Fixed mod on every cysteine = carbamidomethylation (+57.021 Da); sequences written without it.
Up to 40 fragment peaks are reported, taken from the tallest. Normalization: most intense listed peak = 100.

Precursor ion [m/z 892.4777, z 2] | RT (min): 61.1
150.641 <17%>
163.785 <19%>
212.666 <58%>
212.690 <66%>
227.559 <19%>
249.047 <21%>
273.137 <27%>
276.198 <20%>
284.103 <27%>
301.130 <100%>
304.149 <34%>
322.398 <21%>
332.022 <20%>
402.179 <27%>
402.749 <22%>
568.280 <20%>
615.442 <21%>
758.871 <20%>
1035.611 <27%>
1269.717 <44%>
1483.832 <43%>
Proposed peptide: YHTIAYLTPLPQPNR
P(correct): 85%
Other candidates: something unlisted, probability 15%
Modifications: none; Molecular formula: C83H126N22O22; Theoretical neutral mass: 1782.9417 Da; Precursor error: -0.5 ppm; Bond coverage: 4 of 14; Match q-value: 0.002; Species: Mus musculus; Neutral mass: 1782.941 Da; Stretches of unproven order: Y1-H2, A5-Y6, L7-R15
Annotated peaks:
150.641 <17%> "n/a"
163.785 <19%> "n/a"
212.666 <58%> "n/a"
212.690 <66%> "n/a"
227.559 <19%> "n/a"
249.047 <21%> "n/a"
273.137 <27%> "a2"
276.198 <20%> "n/a"
284.103 <27%> "n/a"
301.130 <100%> "b2"
304.149 <34%> "n/a"
322.398 <21%> "n/a"
332.022 <20%> "n/a"
402.179 <27%> "b3"
402.749 <22%> "n/a"
568.280 <20%> "b5-H2O"
615.442 <21%> "n/a"
758.871 <20%> "n/a"
1035.611 <27%> "y9"
1269.717 <44%> "y11"
1483.832 <43%> "y13"

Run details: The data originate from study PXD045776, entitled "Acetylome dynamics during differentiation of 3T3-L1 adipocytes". organism=Mus musculus. Sample details: strain: 3T3-L1; material: differentiating adipocyte cells; extract: acetyl-lysine peptide immunoaffinity enrichment. Digestion was done with trypsin. The instrument was Q Exactive HF.